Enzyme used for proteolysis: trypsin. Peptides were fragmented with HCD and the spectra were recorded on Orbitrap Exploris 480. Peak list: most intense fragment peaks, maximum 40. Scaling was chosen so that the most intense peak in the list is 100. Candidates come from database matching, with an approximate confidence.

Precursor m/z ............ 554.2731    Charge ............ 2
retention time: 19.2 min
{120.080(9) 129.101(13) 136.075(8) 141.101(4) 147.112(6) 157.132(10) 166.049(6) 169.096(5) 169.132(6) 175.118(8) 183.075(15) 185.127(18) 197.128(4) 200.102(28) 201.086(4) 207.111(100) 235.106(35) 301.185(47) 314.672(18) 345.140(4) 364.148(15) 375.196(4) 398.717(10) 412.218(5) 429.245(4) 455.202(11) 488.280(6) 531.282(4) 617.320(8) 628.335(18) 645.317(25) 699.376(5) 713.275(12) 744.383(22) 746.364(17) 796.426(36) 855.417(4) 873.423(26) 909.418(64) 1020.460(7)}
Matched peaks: y1 +K at 147.112, y3 +PG at 301.185, y4 +Q at 429.245, y6 +SE at 645.317, y7 +V at 744.383, y8 +E at 873.423, b2 +SF at 235.106, b3 +E at 364.148, y1-H2O at 129.101, y4-NH3 at 412.218, y8-H2O at 855.417, a2 at 207.111, internal SEQ at 345.140, Imm-F at 120.080
Peptide: SFEVSEQPGK [90%]
Modified residues: none; Formula: C48H74N12O18; Calculated monoisotopic mass: 1106.5244 Da; Error: +6.5 ppm; Backbone bonds with an ion: 6 of 9; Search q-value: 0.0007